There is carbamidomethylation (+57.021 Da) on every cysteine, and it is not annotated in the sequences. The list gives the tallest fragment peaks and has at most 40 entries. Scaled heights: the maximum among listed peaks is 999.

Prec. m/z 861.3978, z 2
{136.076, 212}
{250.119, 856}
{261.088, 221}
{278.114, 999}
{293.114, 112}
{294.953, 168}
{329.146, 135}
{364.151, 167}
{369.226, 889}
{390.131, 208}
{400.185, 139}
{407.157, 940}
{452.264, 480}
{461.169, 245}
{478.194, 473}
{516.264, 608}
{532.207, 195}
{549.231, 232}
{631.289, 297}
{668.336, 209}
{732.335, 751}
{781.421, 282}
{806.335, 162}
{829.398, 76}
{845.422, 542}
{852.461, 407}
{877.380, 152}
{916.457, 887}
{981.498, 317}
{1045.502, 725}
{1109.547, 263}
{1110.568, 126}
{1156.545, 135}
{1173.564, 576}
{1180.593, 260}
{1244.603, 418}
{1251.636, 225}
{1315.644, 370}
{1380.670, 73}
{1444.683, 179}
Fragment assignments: y3 = 369.23, y4 = 516.26, y5 = 631.29, y6 = 732.34, y7 = 845.42, y8 = 916.46, y9 = 1045.50, y10 = 1173.56, y11 = 1244.60, y12 = 1315.64, y13 = 1444.68, b2 = 278.11, b3 = 407.16, b4 = 478.19, b5 = 549.23, b7 = 806.34, b8 = 877.38, y4-CH4SO = 452.26, y6-CH4SO = 668.34, y7-CH4SO = 781.42, y8-CH4SO = 852.46, y9-CH4SO = 981.50, y10-NH3 = 1156.55, y11-CH4SO = 1180.59, y12-CH4SO = 1251.64, b2-NH3 = 261.09, b3-NH3 = 390.13, b4-NH3 = 461.17, b5-NH3 = 532.21, a2 = 250.12, prec-CH4SO++ = 829.40, internal YE = 293.11, internal AQE = 329.15, internal YEA = 364.15, internal EAAQ = 400.19, Y immonium = 136.08
Proposed peptide: NYEAAQEALTDM(+15.99)PPR
Match probability: 0.99
Other possibilities: none close
PTMs: oxidation on M12
Formula: C72H112N20O27S
Theoretical neutral mass: 1720.7726 Da
Precursor mass error: +4.9 ppm
Cleavages seen: 11 of 14
From protein: Intraflagellar transport protein 70B (IFT70B, Q8N4P2)
Position in protein: 266-280

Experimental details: The specimen is from Homo sapiens. Digested with trypsin. Fragmented using HCD.